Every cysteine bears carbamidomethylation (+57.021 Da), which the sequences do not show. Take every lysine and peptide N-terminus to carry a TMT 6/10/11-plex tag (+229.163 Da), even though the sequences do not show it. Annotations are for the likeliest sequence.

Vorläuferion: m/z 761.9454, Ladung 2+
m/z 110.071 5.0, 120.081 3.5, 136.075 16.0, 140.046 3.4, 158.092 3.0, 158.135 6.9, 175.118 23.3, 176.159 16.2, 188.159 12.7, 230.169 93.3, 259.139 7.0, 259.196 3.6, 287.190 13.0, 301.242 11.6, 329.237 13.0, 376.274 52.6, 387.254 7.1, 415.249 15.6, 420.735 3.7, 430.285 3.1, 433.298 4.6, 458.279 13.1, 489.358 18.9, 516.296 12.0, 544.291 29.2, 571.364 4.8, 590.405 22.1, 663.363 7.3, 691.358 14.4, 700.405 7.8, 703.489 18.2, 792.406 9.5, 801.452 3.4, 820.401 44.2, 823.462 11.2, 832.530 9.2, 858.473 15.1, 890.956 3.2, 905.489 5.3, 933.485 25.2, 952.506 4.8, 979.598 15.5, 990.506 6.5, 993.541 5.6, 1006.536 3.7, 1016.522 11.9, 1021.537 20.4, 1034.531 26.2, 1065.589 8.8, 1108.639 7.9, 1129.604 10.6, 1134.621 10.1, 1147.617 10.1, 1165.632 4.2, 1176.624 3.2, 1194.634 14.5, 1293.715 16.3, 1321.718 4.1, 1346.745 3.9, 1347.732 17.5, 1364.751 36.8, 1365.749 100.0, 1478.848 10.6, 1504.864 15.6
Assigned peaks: {"230.169": "cleaved tag", "376.274": "y1", "820.401": "b5", "544.291": "b3", "1034.531": "b7", "933.485": "b6", "590.405": "y3", "489.358": "y2", "703.489": "y4", "415.249": "b2", "979.598": "y6", "691.358": "b4", "287.190": "b1", "516.296": "a3", "1016.522": "b7-H2O", "1129.604": "b8-H2O", "1147.617": "b8", "792.406": "a5", "832.530": "y5", "1108.639": "y7", "663.363": "a4", "387.254": "a2", "905.489": "a6", "1006.536": "a7", "259.196": "a1", "120.081": "imm(F)"}
Top hit: GQEFELTIK
How sure: near certain, 99%
Could also be: none
Formula: C64[13C]8H117N13[15N]2O20 | Monoisotopic mass: 1521.8808 Da | Precursor mass error: -3.0 ppm | Matched intensity: 51% | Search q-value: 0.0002

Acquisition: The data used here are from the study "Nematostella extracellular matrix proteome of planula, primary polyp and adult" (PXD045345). The sample originates from Nematostella vectensis. Experimental condition: material: decellularized mesoglea (extracellular matrix). Proteins were proteolysed with trypsin. The instrument in this experiment was Q Exactive.